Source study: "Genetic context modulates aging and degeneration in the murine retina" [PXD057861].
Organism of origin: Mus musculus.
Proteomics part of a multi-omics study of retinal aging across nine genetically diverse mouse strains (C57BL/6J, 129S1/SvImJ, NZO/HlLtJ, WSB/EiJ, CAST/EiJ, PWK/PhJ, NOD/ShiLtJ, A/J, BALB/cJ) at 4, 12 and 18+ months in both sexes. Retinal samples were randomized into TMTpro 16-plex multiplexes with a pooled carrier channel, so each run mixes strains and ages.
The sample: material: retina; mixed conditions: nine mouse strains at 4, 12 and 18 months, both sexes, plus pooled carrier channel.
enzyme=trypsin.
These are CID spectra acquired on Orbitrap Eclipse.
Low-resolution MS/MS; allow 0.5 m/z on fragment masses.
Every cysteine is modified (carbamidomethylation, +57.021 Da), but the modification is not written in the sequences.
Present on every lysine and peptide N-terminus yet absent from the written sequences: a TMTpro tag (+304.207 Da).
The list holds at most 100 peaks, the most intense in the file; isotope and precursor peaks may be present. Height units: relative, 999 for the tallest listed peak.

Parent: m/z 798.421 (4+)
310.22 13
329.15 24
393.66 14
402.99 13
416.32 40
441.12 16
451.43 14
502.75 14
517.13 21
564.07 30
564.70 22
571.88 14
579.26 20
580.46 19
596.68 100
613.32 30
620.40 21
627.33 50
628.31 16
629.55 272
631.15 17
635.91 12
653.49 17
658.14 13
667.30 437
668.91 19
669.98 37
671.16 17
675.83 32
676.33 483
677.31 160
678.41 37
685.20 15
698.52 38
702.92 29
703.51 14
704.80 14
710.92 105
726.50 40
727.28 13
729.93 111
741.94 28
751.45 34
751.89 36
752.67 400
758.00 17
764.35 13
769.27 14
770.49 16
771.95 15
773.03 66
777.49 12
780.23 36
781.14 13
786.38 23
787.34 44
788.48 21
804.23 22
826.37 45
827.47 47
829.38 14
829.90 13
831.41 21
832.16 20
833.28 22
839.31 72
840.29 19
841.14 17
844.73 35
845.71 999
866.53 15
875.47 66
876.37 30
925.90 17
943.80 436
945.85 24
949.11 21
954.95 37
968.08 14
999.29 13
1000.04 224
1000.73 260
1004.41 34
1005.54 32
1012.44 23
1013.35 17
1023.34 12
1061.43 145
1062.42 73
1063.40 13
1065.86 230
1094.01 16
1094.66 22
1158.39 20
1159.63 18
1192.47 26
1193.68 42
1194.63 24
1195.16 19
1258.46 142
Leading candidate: EKEFFDVWPVLMGEAQPYSGPR
Match confidence: confident, 99%
Mods: only the fixed ones; Formula: C136[13C]14H222N30[15N]4O40S; Monoisotopic mass: 3189.6454 Da; Bond coverage: 11 of 21; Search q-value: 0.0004; Protein's organism: Mus musculus; Measured neutral mass: 3189.655 Da; Order not fixed by the main ion series: E1-V7, P9-V10, A15-Q16, G20-R22
Peak assignments:
ion	m/z
y3	329.15
y4	416.32
y5	579.26
y11(2+)	596.68
y6	676.33
y6 iso1	677.31
y14(2+)	751.45
b7(2+)	752.67
y7-18	786.38
y7-17	787.34
y7-17 iso1	788.48
b8(2+)	845.71
y8	875.47
y8 iso1	876.37
b10(2+)	943.80
b11(2+)	1000.04
y9	1004.41
y10	1061.43
y10 iso1	1062.42
b12(2+)	1065.86
y11	1192.47
b16(2+)	1258.46